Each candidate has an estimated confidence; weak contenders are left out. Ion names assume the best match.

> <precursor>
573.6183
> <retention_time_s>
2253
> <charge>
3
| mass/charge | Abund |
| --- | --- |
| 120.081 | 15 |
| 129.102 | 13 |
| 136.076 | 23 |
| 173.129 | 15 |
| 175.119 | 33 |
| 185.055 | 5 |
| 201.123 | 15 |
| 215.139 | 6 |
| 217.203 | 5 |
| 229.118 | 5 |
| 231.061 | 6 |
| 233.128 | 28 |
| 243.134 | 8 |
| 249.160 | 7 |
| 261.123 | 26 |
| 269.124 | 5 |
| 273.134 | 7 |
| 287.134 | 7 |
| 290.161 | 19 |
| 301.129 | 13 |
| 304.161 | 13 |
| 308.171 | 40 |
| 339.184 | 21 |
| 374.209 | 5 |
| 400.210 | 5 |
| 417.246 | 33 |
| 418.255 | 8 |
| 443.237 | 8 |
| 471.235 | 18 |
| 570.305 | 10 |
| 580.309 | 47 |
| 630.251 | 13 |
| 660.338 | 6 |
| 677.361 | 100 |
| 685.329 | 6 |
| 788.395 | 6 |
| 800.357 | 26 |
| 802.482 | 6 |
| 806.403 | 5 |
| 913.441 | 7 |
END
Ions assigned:
175.119: y1 +R
304.161: y2 +E
417.246: y3 +I
580.309: y4 +Y
677.361: y5 +P
339.184: y5^2
806.403: y6 +E
308.171: b3 +GIH
471.235: b4 +Y
570.305: b5 +V
685.329: b6 +D
800.357: b7 +D
913.441: b8 +L
287.134: y2-17
660.338: y5-17
788.395: y6-18
290.161: b3-18
443.237: a4
201.123: internal DL-28
215.139: internal LE-28
229.118: internal DL
231.061: internal DD
233.128: internal PY-28
243.134: internal LE
261.123: internal PY
273.134: internal HY-28
301.129: internal HY
374.209: internal PYI
136.076: Imm-Y
Possible peptides:
1) GIHYVDDLEPYIER - 99%
Modified residues: none; Share of listed intensity explained: 85%; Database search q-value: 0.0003

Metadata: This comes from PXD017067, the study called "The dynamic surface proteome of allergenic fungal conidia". Recorded for this sample: organism: Alternaria alternata; material: resting conidia. Digestion protease: trypsin. Instrument: Q Exactive.